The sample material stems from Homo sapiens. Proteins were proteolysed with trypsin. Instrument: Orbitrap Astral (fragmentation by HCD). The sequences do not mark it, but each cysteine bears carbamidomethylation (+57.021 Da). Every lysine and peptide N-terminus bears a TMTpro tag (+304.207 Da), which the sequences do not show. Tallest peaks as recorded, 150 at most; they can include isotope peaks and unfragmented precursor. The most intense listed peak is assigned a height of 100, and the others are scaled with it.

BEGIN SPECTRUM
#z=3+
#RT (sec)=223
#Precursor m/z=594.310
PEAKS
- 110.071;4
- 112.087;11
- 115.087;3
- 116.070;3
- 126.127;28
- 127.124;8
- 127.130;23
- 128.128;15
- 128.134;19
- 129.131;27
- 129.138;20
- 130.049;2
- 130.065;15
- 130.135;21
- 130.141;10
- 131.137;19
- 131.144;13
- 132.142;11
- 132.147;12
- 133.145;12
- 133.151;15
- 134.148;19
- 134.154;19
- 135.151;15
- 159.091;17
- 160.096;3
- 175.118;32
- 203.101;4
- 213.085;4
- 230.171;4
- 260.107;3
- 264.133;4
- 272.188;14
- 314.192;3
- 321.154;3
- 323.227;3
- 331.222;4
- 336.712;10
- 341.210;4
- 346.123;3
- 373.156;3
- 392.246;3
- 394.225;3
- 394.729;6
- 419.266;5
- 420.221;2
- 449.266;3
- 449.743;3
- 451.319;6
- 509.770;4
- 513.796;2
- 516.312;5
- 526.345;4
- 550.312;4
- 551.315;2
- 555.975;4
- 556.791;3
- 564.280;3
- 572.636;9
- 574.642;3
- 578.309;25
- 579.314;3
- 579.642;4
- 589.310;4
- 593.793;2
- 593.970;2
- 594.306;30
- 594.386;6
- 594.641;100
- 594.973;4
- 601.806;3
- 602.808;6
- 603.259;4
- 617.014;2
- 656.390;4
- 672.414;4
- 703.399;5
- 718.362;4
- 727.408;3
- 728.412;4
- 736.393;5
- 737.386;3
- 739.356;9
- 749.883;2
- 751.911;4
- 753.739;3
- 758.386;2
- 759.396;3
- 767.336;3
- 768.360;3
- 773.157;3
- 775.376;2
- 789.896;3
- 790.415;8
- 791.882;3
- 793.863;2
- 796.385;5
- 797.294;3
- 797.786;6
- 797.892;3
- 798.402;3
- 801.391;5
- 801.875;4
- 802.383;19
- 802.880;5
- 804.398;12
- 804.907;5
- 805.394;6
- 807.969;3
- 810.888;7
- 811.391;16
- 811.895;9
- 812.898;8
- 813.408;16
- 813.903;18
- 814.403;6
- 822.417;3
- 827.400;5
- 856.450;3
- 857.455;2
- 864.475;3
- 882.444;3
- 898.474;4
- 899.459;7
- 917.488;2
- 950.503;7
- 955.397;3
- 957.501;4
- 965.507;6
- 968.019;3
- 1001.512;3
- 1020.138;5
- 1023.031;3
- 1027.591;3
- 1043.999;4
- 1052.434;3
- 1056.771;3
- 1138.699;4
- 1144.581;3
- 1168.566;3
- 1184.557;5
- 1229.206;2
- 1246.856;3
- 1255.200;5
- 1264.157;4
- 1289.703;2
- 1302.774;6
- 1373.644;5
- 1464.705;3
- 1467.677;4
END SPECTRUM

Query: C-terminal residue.
Arginine (R).

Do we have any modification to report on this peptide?
The answer is no.

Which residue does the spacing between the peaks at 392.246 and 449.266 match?
The gap comes to 57.020. The residue that fits is glycine (G), residue mass 57.021.

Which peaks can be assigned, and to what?
175.118 [y1+ +R], 331.222 [y2+ +R], 272.188 [y4++ +VL], 672.414 [y5+ +E], 336.712 [y5++], 394.225 [y6++ +D], 392.246 [b1+ +S], 449.266 [b2+ +G], 578.309 [b3+ +E], 314.192 [y2-NH3+], 526.345 [y4-NH3+], 898.474 [y7-H2O+], 899.459 [y7-NH3+], 449.743 [y7-H2O++], 550.312 [a3+], 594.306 [prec+++], 346.123 [int. TED], 112.087 [immonium R-NH3], 159.091 [immonium W], 126.127 [reporter], 127.124 [reporter], 127.130 [reporter], 128.128 [reporter], 128.134 [reporter], 129.131 [reporter], 129.138 [reporter], 130.135 [reporter], 130.141 [reporter], 131.137 [reporter], 131.144 [reporter], 132.142 [reporter], 132.147 [reporter], 133.145 [reporter], 133.151 [reporter], 134.148 [reporter], 134.154 [reporter], 135.151 [reporter], 160.096 [immonium W 13C], 551.315 [a3+ 13C], 579.314 [b3+ 13C]

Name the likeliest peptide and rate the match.
SGEWTEDEVLRR
Probability correct: 99%
Lower-ranked matches: none in contention

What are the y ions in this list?
y1, y2, y4, y5 and y6.

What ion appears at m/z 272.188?
m/z 272.188 is assigned as y4++, that is, the last 4 residues (VLRR), charge 2+.